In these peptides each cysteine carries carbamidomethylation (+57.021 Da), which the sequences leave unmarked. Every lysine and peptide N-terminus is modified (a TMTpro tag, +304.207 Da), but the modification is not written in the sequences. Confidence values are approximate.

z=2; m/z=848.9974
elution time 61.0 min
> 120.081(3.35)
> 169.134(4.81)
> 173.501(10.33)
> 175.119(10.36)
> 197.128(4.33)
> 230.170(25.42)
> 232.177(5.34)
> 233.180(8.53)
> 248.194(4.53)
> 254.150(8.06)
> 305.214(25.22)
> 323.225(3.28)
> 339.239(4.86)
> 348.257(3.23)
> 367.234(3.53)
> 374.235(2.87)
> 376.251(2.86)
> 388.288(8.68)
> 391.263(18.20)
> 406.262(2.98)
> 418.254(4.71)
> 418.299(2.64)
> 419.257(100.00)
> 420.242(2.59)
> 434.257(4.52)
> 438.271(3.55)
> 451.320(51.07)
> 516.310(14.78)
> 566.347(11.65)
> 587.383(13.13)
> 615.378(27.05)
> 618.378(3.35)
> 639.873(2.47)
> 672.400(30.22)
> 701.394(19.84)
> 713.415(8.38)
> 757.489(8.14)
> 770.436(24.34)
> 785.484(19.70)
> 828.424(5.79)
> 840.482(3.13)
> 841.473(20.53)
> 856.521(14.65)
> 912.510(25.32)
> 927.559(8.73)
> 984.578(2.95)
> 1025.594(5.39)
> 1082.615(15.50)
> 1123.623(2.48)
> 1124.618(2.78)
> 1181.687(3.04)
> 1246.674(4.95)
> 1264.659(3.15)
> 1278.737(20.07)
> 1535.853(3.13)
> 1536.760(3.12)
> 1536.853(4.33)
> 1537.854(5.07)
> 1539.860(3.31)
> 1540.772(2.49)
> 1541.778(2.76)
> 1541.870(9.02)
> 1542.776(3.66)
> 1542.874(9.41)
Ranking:
  NPVGIAAGFDK (confident, 99%)
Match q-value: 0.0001; Order taken from the database: none
Peak labels:
y1	451.320
y2	566.347
y3	713.415
y4	770.436
y5	841.473
y6	912.510
y7	1025.594
y8	1082.615
y9	1181.687
y10	1278.737
y10^2	639.873
b1	419.257
b2	516.310
b3	615.378
b4	672.400
b5	785.484
b6	856.521
b7	927.559
b8	984.578
b10	1246.674
a1	391.263
a3	587.383
a5	757.489
precursor-17^2	840.482
PV-28 internal	169.134
PV internal	197.128
PVG internal	254.150
PVGI internal	367.234
PVGIA internal	438.271
imm F	120.081
whole tag	305.214

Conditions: Sample from Rattus norvegicus. Recorded for this sample: material: whole brain. Protein cleavage by trypsin. Fragment spectra were generated by HCD and measured on Orbitrap Fusion.